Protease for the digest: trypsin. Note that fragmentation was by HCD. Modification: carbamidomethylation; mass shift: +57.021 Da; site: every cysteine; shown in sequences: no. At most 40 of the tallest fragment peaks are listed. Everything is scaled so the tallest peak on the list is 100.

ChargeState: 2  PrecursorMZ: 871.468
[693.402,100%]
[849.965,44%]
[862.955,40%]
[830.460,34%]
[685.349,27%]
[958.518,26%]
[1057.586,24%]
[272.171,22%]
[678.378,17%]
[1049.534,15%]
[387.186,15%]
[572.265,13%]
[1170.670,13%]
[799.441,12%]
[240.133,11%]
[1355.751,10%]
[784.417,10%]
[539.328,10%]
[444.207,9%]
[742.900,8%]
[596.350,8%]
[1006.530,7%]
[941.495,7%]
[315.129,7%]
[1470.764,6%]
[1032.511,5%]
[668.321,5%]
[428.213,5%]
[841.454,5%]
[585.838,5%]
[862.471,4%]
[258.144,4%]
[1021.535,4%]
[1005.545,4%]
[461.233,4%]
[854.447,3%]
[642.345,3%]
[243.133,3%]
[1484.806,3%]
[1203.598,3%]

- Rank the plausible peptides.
  [Carbamyl]-TLEGQLVQHPGPGIPR
Match confidence: 99%
Next best: n/a

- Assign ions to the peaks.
  272.171 y(2), 539.328 y(5), 596.350 y(6), 693.402 y(7), 830.460 y(8), 958.518 y(9), 1057.586 y(10), 1170.670 y(11), 585.838 y(11)++, 1355.751 y(13), 678.378 y(13)++, 742.900 y(14)++, 799.441 y(15)++, 258.144 b(2), 387.186 b(3), 444.207 b(4), 572.265 b(5), 685.349 b(6), 784.417 b(7), 1049.534 b(9), 1203.598 b(11), 1470.764 b(14), 941.495 y(9)-NH3, 240.133 b(2)-H2O, 668.321 b(6)-NH3, 1032.511 b(9)-NH3, 1021.535 a(9), 862.955 p-NH3++, 243.133 internal-LE, 315.129 internal-EGQ, 428.213 internal-LEGQ

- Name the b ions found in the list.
  b2, b3, b4, b5, b6, b7, b9, b11 and b14.

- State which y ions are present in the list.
  y2, y5, y6, y7, y8, y9, y10, y11, y13, y14 and y15.

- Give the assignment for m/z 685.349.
  The peak at m/z 685.349 is b(6): the first 6 residues (TLEGQL), charge 1+.